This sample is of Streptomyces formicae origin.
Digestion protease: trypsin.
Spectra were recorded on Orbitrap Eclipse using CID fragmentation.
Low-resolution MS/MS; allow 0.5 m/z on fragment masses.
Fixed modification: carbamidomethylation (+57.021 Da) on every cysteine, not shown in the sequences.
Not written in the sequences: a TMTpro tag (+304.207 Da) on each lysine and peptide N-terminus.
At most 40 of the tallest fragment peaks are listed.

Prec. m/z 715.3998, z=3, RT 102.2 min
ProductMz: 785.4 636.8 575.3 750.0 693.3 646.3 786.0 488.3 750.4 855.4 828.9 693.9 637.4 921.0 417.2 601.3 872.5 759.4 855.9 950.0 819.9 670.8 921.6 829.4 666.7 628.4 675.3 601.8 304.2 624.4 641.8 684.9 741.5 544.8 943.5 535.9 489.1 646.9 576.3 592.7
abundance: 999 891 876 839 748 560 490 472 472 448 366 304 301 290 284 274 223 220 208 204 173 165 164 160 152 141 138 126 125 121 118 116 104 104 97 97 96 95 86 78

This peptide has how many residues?
Its length is 18 residues.

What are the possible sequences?
ELGNGPTDLALLASALER
Confidence in the match: firm

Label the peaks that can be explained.
304.2 = y2, 417.2 = y3, 488.3 = y4, 489.1 = y4 isotope, 575.3 = y5, 601.3 = b9++, 636.8 = y12++ or b10++, 646.3 = y6, 693.3 = b11++, 750.0 = b12++, 759.4 = y7, 785.4 = b13++, 819.9 = b14-H2O++, 828.9 = b14++, 872.5 = y8 or b6, 921.0 = b16++, 943.5 = y9

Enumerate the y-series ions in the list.
y2, y3, y4, y5, y6, y7 and y9.

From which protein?
FHA domain-containing protein (KY5_3135, A0A291Q9K2), residues 1124 to 1141.